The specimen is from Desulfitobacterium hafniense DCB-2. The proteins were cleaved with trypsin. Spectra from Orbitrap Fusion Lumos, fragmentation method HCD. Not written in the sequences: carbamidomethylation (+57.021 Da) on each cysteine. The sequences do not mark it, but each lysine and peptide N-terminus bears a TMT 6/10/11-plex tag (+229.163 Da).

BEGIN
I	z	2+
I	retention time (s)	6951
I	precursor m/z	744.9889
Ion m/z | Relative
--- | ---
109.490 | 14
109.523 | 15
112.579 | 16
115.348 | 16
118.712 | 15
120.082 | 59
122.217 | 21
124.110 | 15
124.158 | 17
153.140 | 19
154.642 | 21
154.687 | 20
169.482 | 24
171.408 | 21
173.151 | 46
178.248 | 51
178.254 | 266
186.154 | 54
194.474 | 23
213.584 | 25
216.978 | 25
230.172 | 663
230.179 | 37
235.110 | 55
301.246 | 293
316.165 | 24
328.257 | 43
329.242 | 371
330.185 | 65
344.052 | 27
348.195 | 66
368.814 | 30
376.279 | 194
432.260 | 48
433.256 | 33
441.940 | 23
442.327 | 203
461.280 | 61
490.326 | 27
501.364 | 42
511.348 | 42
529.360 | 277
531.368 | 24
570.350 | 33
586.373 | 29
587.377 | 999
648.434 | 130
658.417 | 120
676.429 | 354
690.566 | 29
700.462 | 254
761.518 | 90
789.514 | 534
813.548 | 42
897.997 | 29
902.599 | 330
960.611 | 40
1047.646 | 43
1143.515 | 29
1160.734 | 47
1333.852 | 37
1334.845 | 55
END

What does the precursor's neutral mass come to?
Subtract 1.00728 from the m/z and multiply the result by 2: 1487.963 Da.

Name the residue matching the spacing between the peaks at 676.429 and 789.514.
The gap comes to 113.085. The residue that fits is leucine or isoleucine (L/I), residue mass 113.084.

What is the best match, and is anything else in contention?
VLSFIIPNK, secure

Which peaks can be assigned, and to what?
376.279  y1+
490.326  y2+
587.377  y3+
700.462  y4+
813.548  y5+
960.611  y6+
1047.646  y7+
1160.734  y8+
329.242  b1+
442.327  b2+
529.360  b3+
676.429  b4+
789.514  b5+
902.599  b6+
570.350  y3-NH3+
511.348  b3-H2O+
658.417  b4-H2O+
301.246  a1+
501.364  a3+
648.434  a4+
761.518  a5+
235.110  internal SF
330.185  internal LSF-H2O
348.195  internal LSF
461.280  internal LSFI
120.082  imm(F)
230.172  cleaved tag

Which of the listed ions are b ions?
b1, b2, b3, b4, b5 and b6.

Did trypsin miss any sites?
It has none.